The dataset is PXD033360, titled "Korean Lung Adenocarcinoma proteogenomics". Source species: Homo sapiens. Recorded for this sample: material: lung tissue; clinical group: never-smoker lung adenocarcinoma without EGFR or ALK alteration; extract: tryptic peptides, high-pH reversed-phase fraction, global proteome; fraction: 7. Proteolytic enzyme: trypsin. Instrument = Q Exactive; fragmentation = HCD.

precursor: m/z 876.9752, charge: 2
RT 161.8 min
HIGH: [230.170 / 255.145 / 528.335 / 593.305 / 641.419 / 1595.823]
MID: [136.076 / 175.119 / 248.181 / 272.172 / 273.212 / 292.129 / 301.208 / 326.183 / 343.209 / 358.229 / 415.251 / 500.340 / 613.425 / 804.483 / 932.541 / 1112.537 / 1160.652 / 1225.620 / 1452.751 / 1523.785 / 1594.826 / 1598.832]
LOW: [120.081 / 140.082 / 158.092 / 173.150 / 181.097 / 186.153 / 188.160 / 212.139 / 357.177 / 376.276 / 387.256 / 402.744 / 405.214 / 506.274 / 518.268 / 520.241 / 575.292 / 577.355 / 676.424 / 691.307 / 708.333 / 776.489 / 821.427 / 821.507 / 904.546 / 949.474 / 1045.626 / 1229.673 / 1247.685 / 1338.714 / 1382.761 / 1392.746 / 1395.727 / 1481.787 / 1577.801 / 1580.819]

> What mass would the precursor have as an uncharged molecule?
1751.936 Da, found by subtracting 1.00728 from the m/z and multiplying the difference by 2.

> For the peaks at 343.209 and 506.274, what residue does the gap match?
The separation is 163.065, consistent with tyrosine (Y) at residue mass 163.063.

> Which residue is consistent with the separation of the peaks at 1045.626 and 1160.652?
The gap amounts to 115.026; the matching residue is aspartate (D) at residue mass 115.027.

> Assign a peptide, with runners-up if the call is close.
[TMT6plex]-AGGLIYQLDSYAPR
Certainty: secure
Lower-ranked matches: none found

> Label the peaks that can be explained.
imm Y (136.08); y1-NH3 (158.09); y1 (175.12); intact tag (230.17); y2-NH3 (255.15); y2 (272.17); a1 (273.21); int YQ (292.13); b1 (301.21); y3-NH3 (326.18); y3 (343.21); int QLD (357.18); b2 (358.23); a3 (387.26); int IYQ (405.21); b3 (415.25); a4 (500.34); y4 (506.27); int YQLD (520.24); b4 (528.34); y5-H2O (575.29); y5 (593.31); a5 (613.43); b5 (641.42); y6-NH3 (691.31); y6 (708.33); a6 (776.49); b6 (804.48); a7 (904.55); b7 (932.54); y8 (949.47); b8 (1045.63); y9 (1112.54); b9 (1160.65); y10 (1225.62); b10-H2O (1229.67); b10 (1247.69); y11 (1338.71); b11-H2O (1392.75); y12 (1395.73); y13 (1452.75); b12 (1481.79)